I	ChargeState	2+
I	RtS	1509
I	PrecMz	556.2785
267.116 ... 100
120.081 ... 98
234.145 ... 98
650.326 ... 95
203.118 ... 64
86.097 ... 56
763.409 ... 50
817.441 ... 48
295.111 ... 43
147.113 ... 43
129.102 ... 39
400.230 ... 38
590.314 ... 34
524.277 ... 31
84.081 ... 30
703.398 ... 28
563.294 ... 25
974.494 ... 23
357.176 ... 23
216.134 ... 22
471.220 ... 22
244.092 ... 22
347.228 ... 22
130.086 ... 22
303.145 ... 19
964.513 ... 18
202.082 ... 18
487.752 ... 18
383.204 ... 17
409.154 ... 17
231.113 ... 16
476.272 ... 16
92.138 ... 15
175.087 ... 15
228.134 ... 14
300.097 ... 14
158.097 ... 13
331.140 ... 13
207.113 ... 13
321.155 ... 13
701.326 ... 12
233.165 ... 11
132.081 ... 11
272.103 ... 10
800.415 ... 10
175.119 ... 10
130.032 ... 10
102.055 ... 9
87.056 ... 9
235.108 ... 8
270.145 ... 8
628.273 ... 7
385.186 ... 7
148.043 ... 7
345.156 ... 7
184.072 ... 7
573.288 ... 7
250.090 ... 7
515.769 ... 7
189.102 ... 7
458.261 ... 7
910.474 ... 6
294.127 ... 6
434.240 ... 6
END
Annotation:
267.12: a2
120.08: Imm-F
234.15: y2
86.10: Imm-L/I
817.44: y7
295.11: b2
147.11: y1
129.10: y1-18
590.31: y5
524.28: prec-64(2+)
84.08: Imm-K-17
703.40: y6
357.18: int(LNE)
216.13: y2-18
471.22: int(NLNE)
244.09: int(NE)
347.23: y3
130.09: y1-17
964.51: y8
409.15: b3
231.11: b2-64
476.27: y4
228.13: int(NL)
701.33: b6-64
800.42: y7-17
102.06: Imm-E
87.06: Imm-N
345.16: b3-64
573.29: y5-17
458.26: y4-18
Proposed peptide: M(ox)FNLNEISK, probability 99%
Modified residues: oxidation on M1
Share of listed intensity explained: 61%
Bond coverage: 8 of 8
Protein match: Serine hydroxymethyltransferase (glyA, A3DEB1)
Organism: Acetivibrio thermocellus
Precursor neutral mass: 1110.542 Da

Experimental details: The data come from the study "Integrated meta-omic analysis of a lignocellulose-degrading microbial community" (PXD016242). Recorded for this sample: organism: SEM1b microbial consortium (Ruminiclostridium thermocellum, Coprothermobacter proteolyticus, Methanothermobacter thermautotrophicus and others); material: cells from culture; medium: spruce cellulose medium; time: 38 h. Enzymatic digestion was performed using trypsin. MS instrument: Q Exactive | fragmentation: HCD.